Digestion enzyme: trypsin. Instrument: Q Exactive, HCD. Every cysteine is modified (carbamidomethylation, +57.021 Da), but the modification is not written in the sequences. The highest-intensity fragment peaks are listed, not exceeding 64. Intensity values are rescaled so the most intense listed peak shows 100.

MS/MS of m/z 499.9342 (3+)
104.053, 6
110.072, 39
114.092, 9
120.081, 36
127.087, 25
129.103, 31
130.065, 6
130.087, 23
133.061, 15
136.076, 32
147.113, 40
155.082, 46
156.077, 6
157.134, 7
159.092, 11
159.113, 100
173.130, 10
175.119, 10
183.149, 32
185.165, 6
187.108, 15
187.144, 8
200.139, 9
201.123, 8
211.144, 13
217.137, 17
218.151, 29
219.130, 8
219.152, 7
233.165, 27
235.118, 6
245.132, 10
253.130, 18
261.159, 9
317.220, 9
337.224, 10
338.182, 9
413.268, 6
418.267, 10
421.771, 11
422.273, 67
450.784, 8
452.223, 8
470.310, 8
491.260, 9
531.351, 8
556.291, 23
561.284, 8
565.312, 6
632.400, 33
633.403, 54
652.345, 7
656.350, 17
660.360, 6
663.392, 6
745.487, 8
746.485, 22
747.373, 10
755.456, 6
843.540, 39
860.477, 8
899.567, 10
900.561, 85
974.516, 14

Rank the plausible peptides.
SVSLHNLSVDEVAK, 99%

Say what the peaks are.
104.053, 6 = ?
110.072, 39 = imm H
114.092, 9 = ?
120.081, 36 = ?
127.087, 25 = ?
129.103, 31 = y1-18
130.065, 6 = ?
130.087, 23 = y1-17
133.061, 15 = ?
136.076, 32 = ?
147.113, 40 = y1
155.082, 46 = ?
156.077, 6 = ?
157.134, 7 = ?
159.092, 11 = ?
159.113, 100 = y3^2
173.130, 10 = ?
175.119, 10 = ?
183.149, 32 = ?
185.165, 6 = ?
187.108, 15 = b2
187.144, 8 = ?
200.139, 9 = y2-18
201.123, 8 = y2-17
211.144, 13 = ?
217.137, 17 = ?
218.151, 29 = y2
219.130, 8 = ?
219.152, 7 = ?
233.165, 27 = ?
235.118, 6 = ?
245.132, 10 = ?
253.130, 18 = ?
261.159, 9 = ?
317.220, 9 = y3
337.224, 10 = ?
338.182, 9 = internal SLH
413.268, 6 = ?
418.267, 10 = ?
421.771, 11 = ?
422.273, 67 = ?
450.784, 8 = ?
452.223, 8 = internal SLHN
470.310, 8 = ?
491.260, 9 = ?
531.351, 8 = ?
556.291, 23 = y10^2
561.284, 8 = y5
565.312, 6 = ?
632.400, 33 = ?
633.403, 54 = ?
652.345, 7 = ?
656.350, 17 = y12^2
660.360, 6 = y6
663.392, 6 = ?
745.487, 8 = ?
746.485, 22 = ?
747.373, 10 = ?
755.456, 6 = ?
843.540, 39 = ?
860.477, 8 = y8
899.567, 10 = ?
900.561, 85 = ?
974.516, 14 = y9

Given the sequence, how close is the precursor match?
theoretical_mz=499.9351; error=-1.8 ppm.

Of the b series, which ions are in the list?
b2.

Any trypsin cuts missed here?
No missed sites.